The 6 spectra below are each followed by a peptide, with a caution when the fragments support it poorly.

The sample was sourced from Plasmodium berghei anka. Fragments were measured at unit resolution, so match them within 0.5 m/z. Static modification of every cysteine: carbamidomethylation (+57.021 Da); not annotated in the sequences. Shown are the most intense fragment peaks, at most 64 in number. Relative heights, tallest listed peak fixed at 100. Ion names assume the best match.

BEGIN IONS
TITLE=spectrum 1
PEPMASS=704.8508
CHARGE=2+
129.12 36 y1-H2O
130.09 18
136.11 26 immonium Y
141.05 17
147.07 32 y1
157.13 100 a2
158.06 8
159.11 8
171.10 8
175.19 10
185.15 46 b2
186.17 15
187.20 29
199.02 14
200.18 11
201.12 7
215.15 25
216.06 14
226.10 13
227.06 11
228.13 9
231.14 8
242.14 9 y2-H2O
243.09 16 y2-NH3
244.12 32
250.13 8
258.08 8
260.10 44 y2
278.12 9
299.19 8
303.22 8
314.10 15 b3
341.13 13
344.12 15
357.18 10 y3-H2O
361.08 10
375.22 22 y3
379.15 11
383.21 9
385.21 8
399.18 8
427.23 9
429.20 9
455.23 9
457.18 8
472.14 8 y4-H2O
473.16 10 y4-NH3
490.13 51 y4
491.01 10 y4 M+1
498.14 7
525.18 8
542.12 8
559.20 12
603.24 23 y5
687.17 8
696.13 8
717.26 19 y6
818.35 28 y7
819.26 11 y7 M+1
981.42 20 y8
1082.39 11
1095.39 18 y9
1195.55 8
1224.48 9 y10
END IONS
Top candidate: ALENYTNIN(deam)DIK (prob. 99%)
Mods: deamidation on N9
Share of listed intensity explained: 54%

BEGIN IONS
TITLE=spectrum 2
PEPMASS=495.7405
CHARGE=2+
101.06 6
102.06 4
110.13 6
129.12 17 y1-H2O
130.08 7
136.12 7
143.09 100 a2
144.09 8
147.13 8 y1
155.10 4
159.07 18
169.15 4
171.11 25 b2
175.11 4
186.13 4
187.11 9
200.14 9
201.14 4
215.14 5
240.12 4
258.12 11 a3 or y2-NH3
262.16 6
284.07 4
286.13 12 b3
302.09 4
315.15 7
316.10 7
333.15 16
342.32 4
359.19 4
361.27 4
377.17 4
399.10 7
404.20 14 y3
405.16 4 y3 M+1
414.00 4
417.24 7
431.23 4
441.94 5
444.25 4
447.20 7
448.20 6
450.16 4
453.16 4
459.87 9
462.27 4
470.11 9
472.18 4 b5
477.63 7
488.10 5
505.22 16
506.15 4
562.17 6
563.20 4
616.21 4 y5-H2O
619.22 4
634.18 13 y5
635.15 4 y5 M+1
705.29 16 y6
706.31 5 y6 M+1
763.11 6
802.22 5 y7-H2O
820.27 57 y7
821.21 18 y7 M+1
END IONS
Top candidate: GIDADDQ(deam)KK (prob. 99%)
Mods: deamidation on Q7
Share of listed intensity explained: 52%

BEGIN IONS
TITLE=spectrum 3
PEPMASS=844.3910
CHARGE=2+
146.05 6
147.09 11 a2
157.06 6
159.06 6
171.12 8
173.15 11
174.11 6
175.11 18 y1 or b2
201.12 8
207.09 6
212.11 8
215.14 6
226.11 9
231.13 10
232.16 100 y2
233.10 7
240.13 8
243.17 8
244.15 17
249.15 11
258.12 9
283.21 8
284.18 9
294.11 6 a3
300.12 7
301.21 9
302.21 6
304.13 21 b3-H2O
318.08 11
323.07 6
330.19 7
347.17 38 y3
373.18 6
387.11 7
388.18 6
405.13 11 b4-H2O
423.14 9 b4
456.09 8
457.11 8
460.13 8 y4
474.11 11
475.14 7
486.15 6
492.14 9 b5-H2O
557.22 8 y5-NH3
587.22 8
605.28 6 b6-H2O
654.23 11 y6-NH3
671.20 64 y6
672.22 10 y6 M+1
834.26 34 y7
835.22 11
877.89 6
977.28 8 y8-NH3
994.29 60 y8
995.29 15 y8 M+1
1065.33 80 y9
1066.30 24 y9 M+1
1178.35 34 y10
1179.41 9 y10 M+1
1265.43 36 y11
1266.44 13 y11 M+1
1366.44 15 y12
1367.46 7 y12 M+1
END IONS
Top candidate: SSFTSLACYPNIN(deam)GR (prob. 99%)
Mods: deamidation on N13
Share of listed intensity explained: 69%

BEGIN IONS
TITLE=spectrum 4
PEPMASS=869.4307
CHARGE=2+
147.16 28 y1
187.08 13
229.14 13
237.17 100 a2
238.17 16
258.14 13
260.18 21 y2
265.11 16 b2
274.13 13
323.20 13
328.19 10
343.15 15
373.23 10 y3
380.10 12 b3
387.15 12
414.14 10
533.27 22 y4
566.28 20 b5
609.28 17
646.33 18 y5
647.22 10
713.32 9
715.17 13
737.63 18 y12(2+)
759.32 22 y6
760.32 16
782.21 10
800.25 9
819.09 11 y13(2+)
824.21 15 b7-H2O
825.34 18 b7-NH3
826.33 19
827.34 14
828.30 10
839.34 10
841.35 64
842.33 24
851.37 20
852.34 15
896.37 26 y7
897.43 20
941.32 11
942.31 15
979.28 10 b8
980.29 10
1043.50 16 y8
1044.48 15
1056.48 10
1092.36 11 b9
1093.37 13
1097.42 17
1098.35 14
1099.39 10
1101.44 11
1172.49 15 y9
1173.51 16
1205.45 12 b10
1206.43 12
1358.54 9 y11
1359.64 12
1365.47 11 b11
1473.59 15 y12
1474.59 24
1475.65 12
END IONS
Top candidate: TYN(deam)GEEFHLLCLLK (prob. 99%)
Mods: deamidation on N3
Share of listed intensity explained: 43%

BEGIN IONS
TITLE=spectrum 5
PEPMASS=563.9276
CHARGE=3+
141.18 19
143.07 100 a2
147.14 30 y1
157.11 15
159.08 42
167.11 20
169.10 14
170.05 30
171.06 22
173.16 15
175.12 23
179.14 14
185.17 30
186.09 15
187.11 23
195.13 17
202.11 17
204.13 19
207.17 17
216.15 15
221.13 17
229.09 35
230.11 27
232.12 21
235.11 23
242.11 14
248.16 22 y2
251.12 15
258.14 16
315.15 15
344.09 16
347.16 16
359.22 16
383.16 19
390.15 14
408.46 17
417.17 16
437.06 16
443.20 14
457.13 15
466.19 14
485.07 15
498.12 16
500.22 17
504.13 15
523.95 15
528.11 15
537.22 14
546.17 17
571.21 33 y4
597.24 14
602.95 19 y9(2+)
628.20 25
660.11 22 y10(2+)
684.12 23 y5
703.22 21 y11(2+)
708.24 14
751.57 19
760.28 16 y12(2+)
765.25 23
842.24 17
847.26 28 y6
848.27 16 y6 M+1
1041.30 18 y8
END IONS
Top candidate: GLNSNYGHYICYTK (prob. 99%)
Mods: only the fixed ones
Share of listed intensity explained: 26%

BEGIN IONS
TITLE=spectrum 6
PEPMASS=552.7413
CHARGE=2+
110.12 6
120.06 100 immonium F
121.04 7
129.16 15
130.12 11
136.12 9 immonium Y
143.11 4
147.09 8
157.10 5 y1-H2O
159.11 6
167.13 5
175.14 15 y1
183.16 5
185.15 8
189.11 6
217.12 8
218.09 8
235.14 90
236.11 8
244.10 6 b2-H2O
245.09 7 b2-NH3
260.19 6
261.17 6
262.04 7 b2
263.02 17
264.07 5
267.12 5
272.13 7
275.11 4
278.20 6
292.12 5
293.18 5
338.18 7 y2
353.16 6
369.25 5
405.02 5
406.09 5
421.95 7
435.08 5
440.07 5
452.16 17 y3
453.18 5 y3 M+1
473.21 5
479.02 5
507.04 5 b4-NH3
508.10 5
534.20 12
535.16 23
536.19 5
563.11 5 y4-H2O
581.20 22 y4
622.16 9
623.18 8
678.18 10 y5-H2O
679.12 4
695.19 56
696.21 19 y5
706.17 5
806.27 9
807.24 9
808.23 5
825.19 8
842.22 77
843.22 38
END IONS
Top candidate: NFFN(deam)ENYR (prob. 50%); or N(deam)FFNENYR (prob. 45%)
The doubt is over which residue is modified.